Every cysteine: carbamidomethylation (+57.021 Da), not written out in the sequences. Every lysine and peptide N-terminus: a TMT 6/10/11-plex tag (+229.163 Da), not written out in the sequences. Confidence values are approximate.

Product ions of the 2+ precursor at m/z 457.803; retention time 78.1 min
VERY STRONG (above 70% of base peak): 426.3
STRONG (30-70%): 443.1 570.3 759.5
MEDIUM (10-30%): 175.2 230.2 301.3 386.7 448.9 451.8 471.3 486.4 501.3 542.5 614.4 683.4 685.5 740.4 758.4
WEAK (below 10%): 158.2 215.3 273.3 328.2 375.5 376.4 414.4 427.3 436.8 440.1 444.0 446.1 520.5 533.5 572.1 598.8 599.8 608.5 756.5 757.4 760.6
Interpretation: ALGVLGR, 99%
Modifications: only the fixed ones
Calculated mass: 913.5912 Da
Matched intensity: 34%
Backbone bonds with an ion: 6 of 6
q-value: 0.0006
Protein: Exocyst complex component Sec8 (PAPYR_999, A0ABQ8UZY6)
Location: 441-447
Taxon: Paratrimastix pyriformis
Neutral mass: 913.591 Da
Residues whose order the peaks leave open: none
Fragment assignments: y1 (175.2), y5 (501.3), y6 (614.4), b1 (301.3), b2 (414.4), b3 (471.3), b4 (570.3), b5 (683.4), b6 (740.4), y1-NH3 (158.2), y3-NH3 (328.2), a1 (273.3), parent-H2O^2+ (448.9)

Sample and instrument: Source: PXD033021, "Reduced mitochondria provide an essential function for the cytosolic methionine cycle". Origin (species): Paratrimastix pyriformis. Recorded for this sample: material: cells; tmt channels: differential centrifugation subcellular fractions (LOPIT). Digest: trypsin. Fragment spectra were generated by CID and measured on Orbitrap Fusion. Fragment m/z values are accurate only to about 0.5.